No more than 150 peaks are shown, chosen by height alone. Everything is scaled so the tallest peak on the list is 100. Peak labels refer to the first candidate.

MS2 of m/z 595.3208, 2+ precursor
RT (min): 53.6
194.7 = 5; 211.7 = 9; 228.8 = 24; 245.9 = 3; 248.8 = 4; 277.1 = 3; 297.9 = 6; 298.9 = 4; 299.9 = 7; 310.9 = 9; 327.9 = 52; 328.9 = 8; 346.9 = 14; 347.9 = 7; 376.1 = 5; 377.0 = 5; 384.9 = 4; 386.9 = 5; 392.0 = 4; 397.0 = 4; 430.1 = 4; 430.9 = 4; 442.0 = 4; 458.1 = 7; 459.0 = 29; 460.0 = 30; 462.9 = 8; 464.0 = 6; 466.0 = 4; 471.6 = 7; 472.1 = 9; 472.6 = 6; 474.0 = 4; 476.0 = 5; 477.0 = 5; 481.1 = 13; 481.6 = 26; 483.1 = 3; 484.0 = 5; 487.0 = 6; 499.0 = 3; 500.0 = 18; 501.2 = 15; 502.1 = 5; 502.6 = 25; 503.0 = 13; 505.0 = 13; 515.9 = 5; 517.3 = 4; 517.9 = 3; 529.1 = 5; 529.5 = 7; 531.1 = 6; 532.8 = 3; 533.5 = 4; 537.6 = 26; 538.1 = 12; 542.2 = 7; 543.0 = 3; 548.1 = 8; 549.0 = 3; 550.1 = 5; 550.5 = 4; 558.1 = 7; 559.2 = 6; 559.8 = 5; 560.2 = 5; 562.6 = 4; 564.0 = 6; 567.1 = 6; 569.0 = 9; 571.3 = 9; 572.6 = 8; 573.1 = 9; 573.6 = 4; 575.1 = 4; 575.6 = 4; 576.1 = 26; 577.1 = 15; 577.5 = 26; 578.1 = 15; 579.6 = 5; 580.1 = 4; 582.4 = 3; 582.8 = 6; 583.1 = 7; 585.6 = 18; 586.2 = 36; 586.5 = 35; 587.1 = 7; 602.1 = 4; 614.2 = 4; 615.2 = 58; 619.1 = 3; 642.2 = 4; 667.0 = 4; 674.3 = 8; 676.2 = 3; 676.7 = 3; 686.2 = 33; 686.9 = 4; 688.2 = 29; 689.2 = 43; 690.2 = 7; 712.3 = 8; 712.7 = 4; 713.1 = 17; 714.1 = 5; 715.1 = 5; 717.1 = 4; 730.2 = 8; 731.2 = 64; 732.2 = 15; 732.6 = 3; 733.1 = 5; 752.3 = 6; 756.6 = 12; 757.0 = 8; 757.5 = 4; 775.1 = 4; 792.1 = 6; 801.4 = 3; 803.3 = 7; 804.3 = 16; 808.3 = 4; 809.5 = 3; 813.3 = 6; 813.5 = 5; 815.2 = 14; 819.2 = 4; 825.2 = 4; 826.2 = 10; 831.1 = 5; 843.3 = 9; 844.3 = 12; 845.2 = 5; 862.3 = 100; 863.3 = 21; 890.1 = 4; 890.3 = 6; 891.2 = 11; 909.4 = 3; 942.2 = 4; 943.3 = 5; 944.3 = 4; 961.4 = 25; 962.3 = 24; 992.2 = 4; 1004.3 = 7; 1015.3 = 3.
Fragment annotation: 245.9 is y2 | 346.9 is y3 | 460.0 is y4 | 573.1 is y5 | 674.3 is y6 | 731.2 is y7 | 862.3 is y8 | 961.4 is y9 | 481.1 is y9++ | 538.1 is y10++ | 228.8 is b2 | 327.9 is b3 | 459.0 is b4 | 730.2 is b7 | 843.3 is b8 | 1015.3 is b10 | 844.3 is y8-H2O | 310.9 is b3-NH3 | 499.0 is b5-NH3 | 713.1 is b7-NH3 | 825.2 is b8-H2O | 826.2 is b8-NH3 | 815.2 is a8 | 586.2 is p-H2O++ | 714.1 is b7-NH3 isotope | 732.2 is y7 isotope | 863.3 is y8 isotope
Match: NNVMGTLITAR
Probability: 99%
Modified residues: none
Elemental formula: C49H88N16O16S
Precursor mass error: -1.2 ppm
Cleavages seen: 10 of 10
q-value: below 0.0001
Order not shown by the fragments: none

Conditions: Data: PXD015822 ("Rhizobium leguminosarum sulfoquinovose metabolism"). The sample material stems from Rhizobium cf. leguminosarum. The study examines how Rhizobium leguminosarum metabolises sulfoquinovose by comparing whole-cell proteomes of cultures grown with and without sulfoquinovose. Five biological replicates per growth condition were analysed by label-free quantification. Experimental condition: material: whole cell lysate; treatment: sulfoquinovose. The peptides result from digestion with trypsin. Mass spectrometer LTQ Orbitrap Elite, fragmentation CID. Fragment tolerance: 0.5 m/z.